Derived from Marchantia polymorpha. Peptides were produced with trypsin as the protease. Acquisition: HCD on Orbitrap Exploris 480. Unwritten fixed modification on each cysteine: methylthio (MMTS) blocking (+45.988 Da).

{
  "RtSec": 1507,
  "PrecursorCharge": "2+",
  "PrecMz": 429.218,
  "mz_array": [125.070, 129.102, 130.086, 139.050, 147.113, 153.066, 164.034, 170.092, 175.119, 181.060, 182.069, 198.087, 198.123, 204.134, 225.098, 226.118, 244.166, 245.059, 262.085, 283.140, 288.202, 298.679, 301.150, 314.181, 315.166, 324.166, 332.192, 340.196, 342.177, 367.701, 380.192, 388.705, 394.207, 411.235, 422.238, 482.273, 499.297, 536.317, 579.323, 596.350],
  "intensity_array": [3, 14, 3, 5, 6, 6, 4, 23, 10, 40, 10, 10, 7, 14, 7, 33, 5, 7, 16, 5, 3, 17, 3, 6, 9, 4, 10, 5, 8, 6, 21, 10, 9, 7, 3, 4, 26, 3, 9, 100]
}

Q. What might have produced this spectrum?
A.
  NM[+15.9949]PPNIR [95%]

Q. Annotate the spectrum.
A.
175.119,y1
198.087,b2-CH4SO
245.059,b2-NH3
262.085,b2
288.202,y2
298.679,y5²⁺
422.238,PPNI internal
482.273,y4-NH3
499.297,y4
579.323,y5-NH3
596.350,y5

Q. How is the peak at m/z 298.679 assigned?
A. m/z 298.679, ion y5²⁺, the last 5 residues (PPNIR), charge 2+.

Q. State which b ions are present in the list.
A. b2.

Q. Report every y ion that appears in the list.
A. y1, y2, y4 and y5.